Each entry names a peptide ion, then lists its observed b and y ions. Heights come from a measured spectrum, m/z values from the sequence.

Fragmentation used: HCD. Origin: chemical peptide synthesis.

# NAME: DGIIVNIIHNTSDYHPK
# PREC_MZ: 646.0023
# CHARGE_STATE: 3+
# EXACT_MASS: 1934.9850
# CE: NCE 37
147.113:15% (y1)
173.056:11% (b2)
244.166:100% (y2)
286.140:61% (b3)
381.224:13% (y3)
399.224:7% (b4)
544.288:21% (y4)
549.752:24% (y9²⁺)
606.294:9% (y10²⁺)
659.315:4% (y5)
662.836:2% (y11²⁺)
719.857:6% (y12²⁺)
746.347:8% (y6)
769.392:10% (y13²⁺)
825.934:6% (y14²⁺)
847.394:12% (y7)
961.437:29% (y8)
1098.496:41% (y9)
1211.580:16% (y10)
1324.664:2% (y11)
1438.707:2% (y12)

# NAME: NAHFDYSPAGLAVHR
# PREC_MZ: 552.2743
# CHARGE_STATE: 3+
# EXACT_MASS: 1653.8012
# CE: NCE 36
156.593:2% (y2²⁺)
175.119:33% (y1)
186.087:1% (b2)
206.127:3% (y3²⁺)
241.645:5% (y4²⁺)
298.187:3% (y5²⁺)
312.178:19% (y2)
323.146:30% (b3)
326.698:4% (y6²⁺)
362.217:1% (y7²⁺)
410.743:17% (y8²⁺)
411.246:37% (y3)
418.172:2% (b7²⁺)
454.259:1% (y9²⁺)
466.698:5% (b8²⁺)
470.215:13% (b4)
482.283:77% (y4)
502.217:1% (b9²⁺)
530.728:1% (b10²⁺)
585.242:28% (b5)
595.367:20% (y5)
652.389:100% (y6)
723.426:57% (y7)
748.305:21% (b6)
820.479:37% (y8)
835.337:35% (b7)
907.511:3% (y9)
1003.427:2% (b9)
1060.448:8% (b10)
1185.601:1% (y11)

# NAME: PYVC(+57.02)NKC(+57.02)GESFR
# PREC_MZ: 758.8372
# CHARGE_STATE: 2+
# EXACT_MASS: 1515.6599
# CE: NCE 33
175.119:22% (y1)
261.123:100% (b2)
322.187:4% (y2)
360.192:26% (b3)
409.219:21% (y3)
520.222:10% (b4)
579.245:31% (y9²⁺)
595.283:27% (y5)
628.779:44% (y10²⁺)
634.265:5% (b5)
710.311:26% (y11²⁺)
755.314:64% (y6)
762.360:6% (b6)
883.409:24% (y7)
997.452:43% (y8)
1108.455:3% (b9)
1157.483:85% (y9)
1256.551:48% (y10)
1419.614:10% (y11)

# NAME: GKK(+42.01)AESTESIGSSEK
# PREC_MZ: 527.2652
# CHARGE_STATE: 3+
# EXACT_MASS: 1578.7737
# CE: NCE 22
147.113:4% (y1)
186.124:2% (b2)
276.155:1% (y2)
278.658:1% (b5²⁺)
310.666:5% (y6²⁺)
322.174:2% (b6²⁺)
354.182:11% (y7²⁺)
363.187:2% (y3)
372.698:4% (b7²⁺)
418.703:4% (y8²⁺)
437.219:24% (b8²⁺)
450.219:11% (y4)
469.227:2% (y9²⁺)
480.735:20% (b9²⁺)
507.241:100% (y5)
512.743:2% (y10²⁺)
537.277:10% (b10²⁺)
556.309:8% (b5)
565.788:2% (b11²⁺)
620.325:20% (y6)
643.341:5% (b6)
707.357:54% (y7)
744.389:9% (b7)
836.400:16% (y8)
873.431:10% (b8)
960.463:11% (b9)